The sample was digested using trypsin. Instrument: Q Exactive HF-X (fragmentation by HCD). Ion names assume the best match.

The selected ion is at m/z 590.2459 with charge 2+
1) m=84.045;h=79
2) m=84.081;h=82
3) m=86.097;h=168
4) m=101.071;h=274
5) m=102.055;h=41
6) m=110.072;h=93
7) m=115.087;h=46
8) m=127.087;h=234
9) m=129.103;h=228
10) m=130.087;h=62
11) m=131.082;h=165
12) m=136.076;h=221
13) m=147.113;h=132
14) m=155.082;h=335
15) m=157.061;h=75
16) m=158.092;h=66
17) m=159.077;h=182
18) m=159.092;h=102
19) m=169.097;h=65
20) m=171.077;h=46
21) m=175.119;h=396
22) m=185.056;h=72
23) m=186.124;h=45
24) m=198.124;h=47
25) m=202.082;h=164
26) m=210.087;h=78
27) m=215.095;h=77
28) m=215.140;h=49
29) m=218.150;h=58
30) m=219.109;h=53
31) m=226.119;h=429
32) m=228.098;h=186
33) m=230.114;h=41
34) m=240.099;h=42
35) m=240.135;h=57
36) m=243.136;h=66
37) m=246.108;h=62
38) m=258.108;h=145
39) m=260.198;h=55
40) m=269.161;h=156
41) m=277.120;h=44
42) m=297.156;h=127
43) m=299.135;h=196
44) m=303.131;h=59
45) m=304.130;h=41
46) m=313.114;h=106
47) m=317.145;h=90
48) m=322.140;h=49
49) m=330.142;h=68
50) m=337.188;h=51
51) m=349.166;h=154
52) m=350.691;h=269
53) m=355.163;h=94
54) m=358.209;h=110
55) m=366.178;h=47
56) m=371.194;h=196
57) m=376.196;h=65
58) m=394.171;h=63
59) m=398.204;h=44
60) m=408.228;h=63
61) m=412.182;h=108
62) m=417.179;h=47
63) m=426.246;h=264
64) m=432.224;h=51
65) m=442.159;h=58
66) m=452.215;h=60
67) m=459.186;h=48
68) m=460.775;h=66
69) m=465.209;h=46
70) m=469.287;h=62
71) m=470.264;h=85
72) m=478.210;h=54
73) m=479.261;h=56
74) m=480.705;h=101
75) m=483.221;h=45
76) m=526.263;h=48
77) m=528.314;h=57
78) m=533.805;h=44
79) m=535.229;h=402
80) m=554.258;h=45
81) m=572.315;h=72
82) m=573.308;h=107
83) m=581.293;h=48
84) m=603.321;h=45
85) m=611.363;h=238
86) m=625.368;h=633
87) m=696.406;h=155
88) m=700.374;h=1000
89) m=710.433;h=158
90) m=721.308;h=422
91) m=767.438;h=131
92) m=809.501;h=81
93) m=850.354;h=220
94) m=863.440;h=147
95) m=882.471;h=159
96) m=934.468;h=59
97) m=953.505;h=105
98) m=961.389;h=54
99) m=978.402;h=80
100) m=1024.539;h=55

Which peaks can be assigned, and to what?
mz,ion
84.045,immonium E-H2O
101.071,immonium Q
102.055,immonium E
158.092,y1-NH3
159.092,immonium W
175.119,y1
185.056,b2-NH3
202.082,b2
313.114,b3-NH3
330.142,b3
349.166,y2
442.159,b4-NH3
459.186,b4
478.210,y3
480.705,y7-H2O^2
535.229,y4
721.308,y5
850.354,y6
961.389,y7-NH3
978.402,y7

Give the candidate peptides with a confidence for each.
SNQEWGEC[Propionamide]R
P(correct): 90%